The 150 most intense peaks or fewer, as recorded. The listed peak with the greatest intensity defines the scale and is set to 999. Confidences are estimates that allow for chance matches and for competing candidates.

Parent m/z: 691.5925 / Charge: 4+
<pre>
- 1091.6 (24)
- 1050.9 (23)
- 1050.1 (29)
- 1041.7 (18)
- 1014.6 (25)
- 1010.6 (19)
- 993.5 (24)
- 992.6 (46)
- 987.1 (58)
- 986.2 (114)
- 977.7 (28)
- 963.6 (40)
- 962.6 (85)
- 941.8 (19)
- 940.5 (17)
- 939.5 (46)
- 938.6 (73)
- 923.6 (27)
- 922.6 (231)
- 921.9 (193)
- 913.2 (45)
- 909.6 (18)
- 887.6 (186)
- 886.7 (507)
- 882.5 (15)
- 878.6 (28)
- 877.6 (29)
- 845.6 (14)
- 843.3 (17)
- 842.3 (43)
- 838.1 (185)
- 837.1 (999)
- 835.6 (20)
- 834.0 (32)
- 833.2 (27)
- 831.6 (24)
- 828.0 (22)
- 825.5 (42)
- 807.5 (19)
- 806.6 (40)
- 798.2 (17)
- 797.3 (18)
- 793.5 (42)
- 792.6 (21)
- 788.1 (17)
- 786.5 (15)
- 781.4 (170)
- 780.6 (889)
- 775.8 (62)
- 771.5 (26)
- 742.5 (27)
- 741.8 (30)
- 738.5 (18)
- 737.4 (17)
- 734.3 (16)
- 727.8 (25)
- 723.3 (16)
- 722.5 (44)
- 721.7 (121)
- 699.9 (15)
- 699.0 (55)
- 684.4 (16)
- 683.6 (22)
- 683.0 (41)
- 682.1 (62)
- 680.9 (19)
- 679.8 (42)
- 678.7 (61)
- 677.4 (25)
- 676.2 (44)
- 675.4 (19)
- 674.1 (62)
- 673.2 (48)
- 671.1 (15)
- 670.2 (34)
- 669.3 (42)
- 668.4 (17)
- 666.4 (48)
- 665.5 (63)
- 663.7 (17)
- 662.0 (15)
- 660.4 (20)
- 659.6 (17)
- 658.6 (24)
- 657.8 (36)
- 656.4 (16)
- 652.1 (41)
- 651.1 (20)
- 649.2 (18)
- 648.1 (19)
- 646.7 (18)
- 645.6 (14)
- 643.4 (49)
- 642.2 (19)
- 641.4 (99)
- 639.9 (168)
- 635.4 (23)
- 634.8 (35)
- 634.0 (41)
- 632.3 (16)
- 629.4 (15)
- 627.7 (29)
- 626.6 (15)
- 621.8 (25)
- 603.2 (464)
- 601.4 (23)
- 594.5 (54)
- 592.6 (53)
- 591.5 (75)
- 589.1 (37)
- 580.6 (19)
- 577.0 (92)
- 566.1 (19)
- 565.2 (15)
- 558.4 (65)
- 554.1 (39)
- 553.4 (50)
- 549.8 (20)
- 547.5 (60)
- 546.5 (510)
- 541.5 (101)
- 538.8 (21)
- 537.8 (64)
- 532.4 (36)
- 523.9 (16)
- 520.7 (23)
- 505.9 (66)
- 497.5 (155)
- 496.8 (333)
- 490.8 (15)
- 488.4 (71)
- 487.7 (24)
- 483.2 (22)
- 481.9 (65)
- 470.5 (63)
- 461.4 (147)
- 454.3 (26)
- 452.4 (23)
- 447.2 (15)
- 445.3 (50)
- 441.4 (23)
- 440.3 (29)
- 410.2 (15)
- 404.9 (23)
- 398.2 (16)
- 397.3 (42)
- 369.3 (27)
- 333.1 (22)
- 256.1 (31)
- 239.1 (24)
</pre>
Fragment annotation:
601.4 y6
825.5 y8
541.5 y12++
577.0 y13++
641.4 y14++
780.6 y16++
837.1 y17++
886.7 y18++
921.9 y19++
986.2 y20++
256.1 b2
440.3 b4
665.5 b6
793.5 b7
461.4 b8++
496.8 b9++
1091.6 b10
546.5 b10++
603.2 b11++
721.7 b21+++
Leading candidate: VRPSPQQQAVLYDEAAAGGSHGNSPAR - very high, 99%
Molecular formula: C116H183N39O40
Precursor mass error: -2.7 ppm
Source protein: Uncharacterized protein (CHLRE_12g498150v5, A0A2K3D3E8)
Organism: Chlamydomonas reinhardtii
Observed mass: 2762.341 Da

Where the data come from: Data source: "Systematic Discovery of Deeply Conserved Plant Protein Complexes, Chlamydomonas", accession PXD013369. Source species: Chlamydomonas reinhardtii. Conditions of this sample: run type: fraction series; strain: UTEX 2337 (cell wall-less); material: whole cells; extract: nuclear extract (CelLytic PN kit); method: size exclusion fractionation (BioSep-SEC-s4000), Orbitrap Fusion; fraction: 27. The peptides result from digestion with trypsin. Low-resolution MS/MS; allow 0.5 m/z on fragment masses.